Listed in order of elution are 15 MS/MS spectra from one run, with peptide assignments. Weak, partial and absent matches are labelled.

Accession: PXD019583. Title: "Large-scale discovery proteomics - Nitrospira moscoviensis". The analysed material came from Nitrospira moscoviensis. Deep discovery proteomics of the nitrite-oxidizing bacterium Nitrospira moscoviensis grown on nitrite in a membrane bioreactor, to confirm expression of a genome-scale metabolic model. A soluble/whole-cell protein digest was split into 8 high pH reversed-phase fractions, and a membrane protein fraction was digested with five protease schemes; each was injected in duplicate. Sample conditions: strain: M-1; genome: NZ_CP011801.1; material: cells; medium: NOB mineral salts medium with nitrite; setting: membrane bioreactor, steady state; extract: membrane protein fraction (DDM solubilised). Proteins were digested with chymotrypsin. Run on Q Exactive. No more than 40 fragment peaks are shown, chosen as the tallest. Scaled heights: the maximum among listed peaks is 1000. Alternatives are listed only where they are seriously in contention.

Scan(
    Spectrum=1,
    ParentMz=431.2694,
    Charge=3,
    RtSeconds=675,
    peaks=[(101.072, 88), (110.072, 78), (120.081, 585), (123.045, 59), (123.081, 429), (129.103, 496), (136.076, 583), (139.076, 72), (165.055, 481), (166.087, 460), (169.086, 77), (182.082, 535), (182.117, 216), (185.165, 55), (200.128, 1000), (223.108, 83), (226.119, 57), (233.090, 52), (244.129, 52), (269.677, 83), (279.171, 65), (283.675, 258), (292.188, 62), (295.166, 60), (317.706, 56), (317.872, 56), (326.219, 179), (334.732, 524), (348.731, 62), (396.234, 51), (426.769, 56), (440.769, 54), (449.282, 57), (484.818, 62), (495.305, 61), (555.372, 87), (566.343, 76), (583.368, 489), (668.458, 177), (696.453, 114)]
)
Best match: KDLKGKQVVLY with an M+1 precursor - 0.85; else another sequence or form - 0.15
Elemental formula: C60H103N15O16
Organism: Nitrospira moscoviensis
Order not shown by the fragments: K1-D2, L3-V8
Matched peaks: y1 at 182.082, y2 at 295.166, b2 at 244.129, b8++ at 449.282, b2-H2O at 226.119, b8-NH3++ at 440.769, Q immonium at 101.072, Y immonium at 136.076

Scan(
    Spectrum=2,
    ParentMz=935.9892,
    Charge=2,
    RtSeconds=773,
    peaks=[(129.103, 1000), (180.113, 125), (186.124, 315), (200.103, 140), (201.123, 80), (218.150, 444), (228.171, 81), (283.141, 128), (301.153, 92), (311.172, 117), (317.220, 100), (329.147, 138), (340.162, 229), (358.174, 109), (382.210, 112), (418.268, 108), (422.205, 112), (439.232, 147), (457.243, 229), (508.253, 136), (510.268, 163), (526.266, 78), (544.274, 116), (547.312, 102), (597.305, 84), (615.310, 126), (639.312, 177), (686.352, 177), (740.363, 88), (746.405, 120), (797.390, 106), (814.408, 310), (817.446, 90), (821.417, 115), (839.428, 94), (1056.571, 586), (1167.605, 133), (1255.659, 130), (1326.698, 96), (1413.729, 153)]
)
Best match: VGDGKSAAQPAAAAQETVKA with an M+1 precursor - 0.99
Elemental formula: C78H132N24O29
Organism: Nitrospira moscoviensis
Order not shown by the fragments: V1-G4, P10-A12, A14-Q15, K19-A20
Matched peaks: y2 at 218.150, y3 at 317.220, y4 at 418.268, y5 at 547.312, y7 at 746.405, y8 at 817.446, y11 at 1056.571, y13 at 1255.659, y14 at 1326.698, y15 at 1413.729, b4 at 329.147, b5 at 457.243, b6 at 544.274, b7 at 615.310, b8 at 686.352, b9 at 814.408, y2-NH3 at 201.123, y12-NH3 at 1167.605, b5-H2O at 439.232, b6-H2O at 526.266, b7-H2O at 597.305, b9-NH3 at 797.390, a2 at 129.103, a4 at 301.153, int GK at 186.124, int AQ at 200.103, int VK at 228.171, int PAAA at 311.172, int GDGK at 358.174, int PAAAA at 382.210, int PAAAAQ at 510.268

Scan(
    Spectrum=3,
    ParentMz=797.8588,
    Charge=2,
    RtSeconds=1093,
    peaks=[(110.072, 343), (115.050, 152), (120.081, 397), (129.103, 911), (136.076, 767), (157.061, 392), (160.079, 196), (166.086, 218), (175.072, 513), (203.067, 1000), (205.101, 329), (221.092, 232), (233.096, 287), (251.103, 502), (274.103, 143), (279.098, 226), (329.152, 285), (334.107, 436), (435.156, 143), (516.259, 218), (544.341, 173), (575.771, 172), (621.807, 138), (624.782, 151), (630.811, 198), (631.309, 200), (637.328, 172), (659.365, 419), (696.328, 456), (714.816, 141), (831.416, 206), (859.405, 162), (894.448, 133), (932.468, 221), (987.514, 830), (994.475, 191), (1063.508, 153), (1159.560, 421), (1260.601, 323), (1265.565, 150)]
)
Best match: SDMTGDKRMKDYF with an M+1 precursor - 0.99
Elemental formula: C67H104N18O23S2
Order not shown by the fragments: S1-D2, G5-D6, R8-K10
Matched peaks: y1 at 166.086, y2 at 329.152, y6 at 859.405, y7 at 987.514, y9 at 1159.560, y10 at 1260.601, y10++ at 630.811, y11++ at 696.328, b2 at 203.067, b3 at 334.107, b4 at 435.156, b10++ at 575.771, b11 at 1265.565, b12++ at 714.816, y10-H2O++ at 621.807, b11-NH3++ at 624.782, a2 at 175.072, int MT-CO at 205.101, int MT at 233.096, int DY-CO at 251.103, int TGD at 274.103, int DY at 279.098, int KRMK at 544.341, F immonium at 120.081, Y immonium at 136.076, y10++ M+1 at 631.309

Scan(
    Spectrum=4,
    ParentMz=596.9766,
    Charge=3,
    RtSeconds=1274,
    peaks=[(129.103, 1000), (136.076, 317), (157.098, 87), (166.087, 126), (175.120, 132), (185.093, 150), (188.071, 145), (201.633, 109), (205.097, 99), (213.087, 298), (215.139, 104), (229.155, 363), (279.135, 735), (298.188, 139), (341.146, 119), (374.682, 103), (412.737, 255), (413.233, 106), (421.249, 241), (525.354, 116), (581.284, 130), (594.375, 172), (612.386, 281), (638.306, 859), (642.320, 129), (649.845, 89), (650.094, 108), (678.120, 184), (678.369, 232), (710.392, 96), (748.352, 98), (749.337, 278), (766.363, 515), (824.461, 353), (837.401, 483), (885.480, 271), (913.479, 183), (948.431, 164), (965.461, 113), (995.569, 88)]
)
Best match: (fo)-IRKVSPDQAQGGRYW - 0.85; else another sequence or form - 0.15
Elemental formula: C79H121N25O23
Order not shown by the fragments: I1-R2, K3-V4, P6-D7, G12-Y14
Matched peaks: y1 at 205.097, y4 at 581.284, y5 at 638.306, y6 at 766.363, y7 at 837.401, y8 at 965.461, b2 at 298.188, b4 at 525.354, b5 at 612.386, b7 at 824.461, b7++ at 412.737, y6-NH3 at 749.337, y8-NH3 at 948.431, b5-H2O at 594.375, int SP-CO at 157.098, int SP at 185.093, int PD at 213.087, int PDQ at 341.146, Y immonium at 136.076

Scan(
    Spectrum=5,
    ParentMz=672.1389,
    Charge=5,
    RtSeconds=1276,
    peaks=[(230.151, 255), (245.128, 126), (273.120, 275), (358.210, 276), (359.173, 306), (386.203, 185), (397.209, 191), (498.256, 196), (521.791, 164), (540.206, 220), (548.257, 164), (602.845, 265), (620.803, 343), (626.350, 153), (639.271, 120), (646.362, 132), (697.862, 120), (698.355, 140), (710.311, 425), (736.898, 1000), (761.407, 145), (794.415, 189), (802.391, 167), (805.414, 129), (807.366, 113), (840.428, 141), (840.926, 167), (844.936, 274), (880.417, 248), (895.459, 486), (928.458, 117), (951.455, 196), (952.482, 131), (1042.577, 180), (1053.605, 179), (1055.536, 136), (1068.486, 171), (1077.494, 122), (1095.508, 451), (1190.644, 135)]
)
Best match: SGAGLAVHTGEDPFNITTDPNAHGKEIKTKSY with an M+1 precursor - 0.45; else SGAGIAVHTGEDPFNITTDPNAHGKEIKTKSY with an M+1 precursor - 0.45
The sequence fits with Ile and with Leu.
Matched peaks (top candidate): y3 at 397.209, y4 at 498.256, y5 at 626.350, y9 at 1053.605, y10 at 1190.644, y13++ at 736.898, y15++ at 844.936, y16++ at 895.459, b4 at 273.120, b5 at 386.203, b9 at 794.415, b12 at 1095.508, b12++ at 548.257, b12-H2O at 1077.494, a5 at 358.210, int KT at 230.151, int PF at 245.128, int PFN at 359.173

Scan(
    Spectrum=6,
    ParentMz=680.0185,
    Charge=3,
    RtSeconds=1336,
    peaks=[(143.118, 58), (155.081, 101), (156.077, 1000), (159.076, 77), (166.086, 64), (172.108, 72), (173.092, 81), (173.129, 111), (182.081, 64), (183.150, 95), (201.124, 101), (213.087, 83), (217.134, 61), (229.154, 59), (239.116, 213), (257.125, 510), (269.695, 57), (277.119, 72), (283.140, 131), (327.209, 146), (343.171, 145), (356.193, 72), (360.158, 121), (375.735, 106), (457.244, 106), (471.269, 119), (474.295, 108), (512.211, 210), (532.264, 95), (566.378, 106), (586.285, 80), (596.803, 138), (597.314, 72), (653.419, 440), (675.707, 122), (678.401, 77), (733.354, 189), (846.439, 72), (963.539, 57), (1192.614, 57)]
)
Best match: DARKPIPGQNDLFETVTH - 0.99
Elemental formula: C89H140N26O29
Organism: Nitrospira moscoviensis
Specificity: one end was not made by the enzyme
Order not shown by the fragments: D1-R3, P5-Q9, N10-D11
Matched peaks: y1 at 156.077, y2 at 257.125, y3 at 356.193, y4 at 457.244, y5 at 586.285, y6 at 733.354, y7 at 846.439, b3 at 343.171, b4 at 471.269, b9 at 963.539, b11 at 1192.614, b11++ at 596.803, y2-H2O at 239.116, a2 at 159.076, int PG at 155.081, int TV-CO at 173.129, int TV at 201.124, int FE at 277.119, int PGQ at 283.140, int PGQND at 512.211

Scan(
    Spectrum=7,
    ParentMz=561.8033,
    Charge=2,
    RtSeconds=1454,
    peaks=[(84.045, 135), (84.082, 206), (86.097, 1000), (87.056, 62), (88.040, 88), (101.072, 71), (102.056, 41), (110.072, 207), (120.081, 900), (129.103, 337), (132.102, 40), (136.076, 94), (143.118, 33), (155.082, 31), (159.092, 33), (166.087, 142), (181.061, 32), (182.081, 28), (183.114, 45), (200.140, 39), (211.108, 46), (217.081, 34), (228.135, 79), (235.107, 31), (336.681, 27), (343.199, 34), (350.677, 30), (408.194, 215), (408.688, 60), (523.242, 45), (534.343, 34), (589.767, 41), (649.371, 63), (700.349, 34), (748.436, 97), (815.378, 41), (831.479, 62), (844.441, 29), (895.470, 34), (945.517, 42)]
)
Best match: INM(ox)VDRVLF - 0.98
Elemental formula: C50H83N13O14S
Specificity: one end was not made by the enzyme
Order not shown by the fragments: I1-N2, R6-V7
Matched peaks: y1 at 166.087, y4 at 534.343, y5 at 649.371, y6 at 748.436, y7 at 895.470, b2 at 228.135, b7 at 844.441, y7-CH4SO at 831.479, y8-CH4SO at 945.517, b2-NH3 at 211.108, a2 at 200.140, L/I immonium at 86.097, N immonium at 87.056, D immonium at 88.040, F immonium at 120.081

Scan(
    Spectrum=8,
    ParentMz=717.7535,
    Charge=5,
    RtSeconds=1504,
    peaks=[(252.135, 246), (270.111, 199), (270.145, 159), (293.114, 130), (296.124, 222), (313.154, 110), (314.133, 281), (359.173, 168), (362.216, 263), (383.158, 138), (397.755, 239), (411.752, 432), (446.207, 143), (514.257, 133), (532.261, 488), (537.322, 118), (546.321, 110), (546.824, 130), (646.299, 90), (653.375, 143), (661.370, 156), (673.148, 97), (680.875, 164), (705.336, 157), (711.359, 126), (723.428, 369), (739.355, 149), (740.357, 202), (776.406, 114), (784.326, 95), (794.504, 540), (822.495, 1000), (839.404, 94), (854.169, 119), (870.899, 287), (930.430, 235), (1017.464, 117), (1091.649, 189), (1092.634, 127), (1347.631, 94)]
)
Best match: AKRAAPGAVPTAPDGMNASGSEGREAGVSPNFPDTSL with an M+2 precursor - 0.55; else another sequence or form - 0.45
Matched peaks: y5 at 532.261, b8 at 723.428, b8++ at 362.216, b9 at 822.495, b9++ at 411.752, b12 at 1091.649, b12++ at 546.321, b15++ at 680.875, y5-H2O at 514.257, b12-H2O++ at 537.322, a9 at 794.504, int PTA-H2O at 252.135, int PDG at 270.111, int PTA at 270.145, int PNF at 359.173, int SPNF at 446.207, b12++ M+1 at 546.824

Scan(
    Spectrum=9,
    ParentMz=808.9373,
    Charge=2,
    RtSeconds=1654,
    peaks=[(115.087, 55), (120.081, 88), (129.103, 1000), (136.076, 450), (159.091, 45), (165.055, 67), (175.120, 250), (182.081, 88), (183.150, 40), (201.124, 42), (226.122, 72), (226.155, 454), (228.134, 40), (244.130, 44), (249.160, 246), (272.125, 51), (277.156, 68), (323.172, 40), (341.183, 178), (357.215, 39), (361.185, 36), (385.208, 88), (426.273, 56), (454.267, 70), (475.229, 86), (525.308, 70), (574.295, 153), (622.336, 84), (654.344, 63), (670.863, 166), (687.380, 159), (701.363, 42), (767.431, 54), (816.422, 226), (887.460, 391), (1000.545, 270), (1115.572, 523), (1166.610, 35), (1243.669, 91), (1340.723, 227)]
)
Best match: LYPKDLAEIVNADR - 0.99
Elemental formula: C72H117N19O23
Organism: Nitrospira moscoviensis
Specificity: one end was not made by the enzyme
Order not shown by the fragments: L1-Y2, A12-D13
Matched peaks: y1 at 175.120, y3 at 361.185, y4 at 475.229, y5 at 574.295, y6 at 687.380, y7 at 816.422, y8 at 887.460, y9 at 1000.545, y10 at 1115.572, y11 at 1243.669, y11++ at 622.336, y12 at 1340.723, y12++ at 670.863, b2 at 277.156, a2 at 249.160, int PK at 226.155, int KD at 244.130, int PKD at 341.183, int KDL at 357.215, int PKDL at 454.267, int PKDLA at 525.308, int PKDLAE at 654.344, Y immonium at 136.076

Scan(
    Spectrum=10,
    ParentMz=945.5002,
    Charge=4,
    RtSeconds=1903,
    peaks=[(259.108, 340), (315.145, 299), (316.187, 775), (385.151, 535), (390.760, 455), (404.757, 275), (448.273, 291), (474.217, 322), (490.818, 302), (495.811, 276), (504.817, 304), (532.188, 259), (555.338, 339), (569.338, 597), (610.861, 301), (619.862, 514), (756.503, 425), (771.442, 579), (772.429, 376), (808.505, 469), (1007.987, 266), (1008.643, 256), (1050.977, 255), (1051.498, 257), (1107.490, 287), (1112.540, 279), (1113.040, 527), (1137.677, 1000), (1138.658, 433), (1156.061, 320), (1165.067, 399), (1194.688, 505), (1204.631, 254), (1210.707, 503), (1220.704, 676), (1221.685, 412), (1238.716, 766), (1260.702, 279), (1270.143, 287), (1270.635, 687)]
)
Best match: KIAREPISLETPIGEEEDSHLGDFIEDKKAISPL with an M+2 precursor - 0.90
Elemental formula: C167H270N42O57
Organism: Nitrospira moscoviensis
Order not shown by the fragments: K1-I7, P12-I13, G14-D23, F24-D27, K28-I31, S32-L34
Matched peaks: y3 at 316.187, y7 at 756.503, y11 at 1260.702, y21++ at 1165.067, y23++ at 1270.143, b7 at 808.505, b7++ at 404.757, b8++ at 448.273, b9++ at 504.817, b10 at 1137.677, b10++ at 569.338, b11 at 1238.716, b11++ at 619.862, y21-H2O++ at 1156.061, b9-H2O++ at 495.811, b11-H2O at 1220.704, b11-NH3 at 1221.685, b11-H2O++ at 610.861, y23++ M+1 at 1270.635

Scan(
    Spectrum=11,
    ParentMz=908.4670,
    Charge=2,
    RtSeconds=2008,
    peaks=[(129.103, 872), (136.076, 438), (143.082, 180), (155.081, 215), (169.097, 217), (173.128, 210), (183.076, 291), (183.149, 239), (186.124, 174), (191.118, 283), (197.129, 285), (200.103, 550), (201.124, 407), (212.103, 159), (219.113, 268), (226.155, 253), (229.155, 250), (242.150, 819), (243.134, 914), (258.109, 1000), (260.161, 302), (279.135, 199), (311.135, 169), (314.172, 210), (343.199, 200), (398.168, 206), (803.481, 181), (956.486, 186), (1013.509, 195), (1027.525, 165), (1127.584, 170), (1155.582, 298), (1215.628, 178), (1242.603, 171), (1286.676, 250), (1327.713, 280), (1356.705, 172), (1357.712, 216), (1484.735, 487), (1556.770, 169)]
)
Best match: AADLSAAEQRAASLEAQL with an M+1 precursor - 0.99
Elemental formula: C75H127N23O29
Organism: Nitrospira moscoviensis
Order not shown by the fragments: L4-S5, E8-R10, L14-E15, Q17-L18
Matched peaks: y2 at 260.161, y11 at 1215.628, y12 at 1286.676, y13 at 1357.712, b2 at 143.082, b3 at 258.109, b10 at 1013.509, b12 at 1155.582, b13 at 1242.603, b15 at 1484.735, y2-H2O at 242.150, y2-NH3 at 243.134, y3-NH3 at 314.172, a12 at 1127.584, int LSAA at 343.199

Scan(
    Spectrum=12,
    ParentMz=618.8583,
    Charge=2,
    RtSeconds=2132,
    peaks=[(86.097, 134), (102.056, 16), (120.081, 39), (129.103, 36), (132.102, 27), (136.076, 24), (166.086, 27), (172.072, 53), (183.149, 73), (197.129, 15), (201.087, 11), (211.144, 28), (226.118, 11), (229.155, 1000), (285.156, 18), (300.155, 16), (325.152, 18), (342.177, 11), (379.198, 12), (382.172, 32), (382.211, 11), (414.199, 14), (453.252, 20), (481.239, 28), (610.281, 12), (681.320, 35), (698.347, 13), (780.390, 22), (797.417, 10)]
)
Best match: GNLGGVEAVPIPL with an M+1 precursor - 0.98
Elemental formula: C56H94N14O17
Organism: Nitrospira moscoviensis
Order not shown by the fragments: G1-N2, G5-A8, P10-I11
Matched peaks: y1 at 132.102, y2 at 229.155, b2 at 172.072, b3 at 285.156, b4 at 342.177, b8 at 698.347, b9 at 797.417, y2-H2O at 211.144, b4-NH3 at 325.152, b5-NH3 at 382.172, b6-NH3 at 481.239, b7-NH3 at 610.281, b8-NH3 at 681.320, b9-NH3 at 780.390, int VP at 197.129, int EA at 201.087, int VEA at 300.155, L/I immonium at 86.097, E immonium at 102.056

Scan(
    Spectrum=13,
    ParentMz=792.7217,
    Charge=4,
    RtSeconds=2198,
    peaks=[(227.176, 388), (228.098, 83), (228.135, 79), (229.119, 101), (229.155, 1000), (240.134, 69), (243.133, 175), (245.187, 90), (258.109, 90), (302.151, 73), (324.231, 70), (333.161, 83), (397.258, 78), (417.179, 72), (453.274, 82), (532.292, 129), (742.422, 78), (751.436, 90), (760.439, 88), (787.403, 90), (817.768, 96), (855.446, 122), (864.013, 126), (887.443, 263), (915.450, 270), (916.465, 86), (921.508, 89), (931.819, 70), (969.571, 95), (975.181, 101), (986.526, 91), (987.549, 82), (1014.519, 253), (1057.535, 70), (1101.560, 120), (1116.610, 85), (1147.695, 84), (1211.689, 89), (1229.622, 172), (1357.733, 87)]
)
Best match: ILINEKKISSMKDLLPILEQVAKM(ox)GKPL with an M+2 precursor - 0.60; else another sequence or form - 0.40
Matched peaks: y2 at 229.155, y7 at 760.439, y10 at 1116.610, b2 at 227.176, b15++ at 864.013, y11-H2O at 1211.689, int LLP at 324.231, int KM(ox)G at 333.161, int PILE at 453.274

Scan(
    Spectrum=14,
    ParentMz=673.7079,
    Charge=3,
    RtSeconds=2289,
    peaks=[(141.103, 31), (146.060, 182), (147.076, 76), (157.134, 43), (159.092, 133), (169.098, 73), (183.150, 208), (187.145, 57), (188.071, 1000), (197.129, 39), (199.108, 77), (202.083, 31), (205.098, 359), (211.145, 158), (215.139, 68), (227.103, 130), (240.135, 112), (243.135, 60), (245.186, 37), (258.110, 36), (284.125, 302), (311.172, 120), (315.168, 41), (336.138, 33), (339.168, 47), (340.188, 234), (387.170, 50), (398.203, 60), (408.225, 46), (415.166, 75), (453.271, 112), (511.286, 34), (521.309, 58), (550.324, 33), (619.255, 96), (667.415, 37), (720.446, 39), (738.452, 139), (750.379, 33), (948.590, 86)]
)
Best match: LKSVPAAAPIPIELPEGMW - 0.90
Elemental formula: C95H151N21O25S
Organism: Nitrospira moscoviensis
Specificity: one end was not made by the enzyme
Order not shown by the fragments: L1-A7, P9-I10, P11-L14, P15-G17
Matched peaks: y1 at 205.098, y2 at 336.138, y5 at 619.255, b7 at 667.415, b8 at 738.452, b10 at 948.590, b8-H2O at 720.446, int PAA at 240.135, int PEG at 284.125, int PAAA at 311.172, int PIE at 340.188, int PAAAP at 408.225, int PEGM at 415.166, int IPIE at 453.271, int PAAAPI at 521.309, int PIPIE at 550.324, W immonium at 159.092

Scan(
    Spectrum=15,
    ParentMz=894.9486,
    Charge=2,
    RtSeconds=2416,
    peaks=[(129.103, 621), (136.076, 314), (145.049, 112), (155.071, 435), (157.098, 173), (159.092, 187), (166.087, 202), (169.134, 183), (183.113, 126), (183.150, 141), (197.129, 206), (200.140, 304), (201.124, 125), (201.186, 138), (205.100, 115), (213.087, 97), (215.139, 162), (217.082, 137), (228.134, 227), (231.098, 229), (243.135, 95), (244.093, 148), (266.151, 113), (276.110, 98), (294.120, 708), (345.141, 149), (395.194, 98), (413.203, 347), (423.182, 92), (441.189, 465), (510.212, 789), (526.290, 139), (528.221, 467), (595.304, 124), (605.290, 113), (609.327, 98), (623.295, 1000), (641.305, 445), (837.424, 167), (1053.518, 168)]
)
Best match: (fo)-QHFSIPVSELTENLF - 0.90
Elemental formula: C82H121N19O26
Organism: Nitrospira moscoviensis
Order not shown by the fragments: Q1-H2, P6-V7, S8-E9, T11-L14
Matched peaks: y1 at 166.087, y5 at 623.295, b2 at 294.120, b3 at 441.189, b4 at 528.221, b5 at 641.305, b7 at 837.424, b9 at 1053.518, y5-H2O at 605.290, b2-H2O at 276.110, b3-H2O at 423.182, b4-H2O at 510.212, int PV-CO at 169.134, int SI-H2O at 183.113, int PV at 197.129, int NL-CO at 200.140, int SI at 201.124, int TE-H2O at 213.087, int LT at 215.139, int SE at 217.082, int NL at 228.134, int TE at 231.098, int EL at 243.135, int EN at 244.093, int TEN at 345.141, int PVSE at 413.203, int PVSEL at 526.290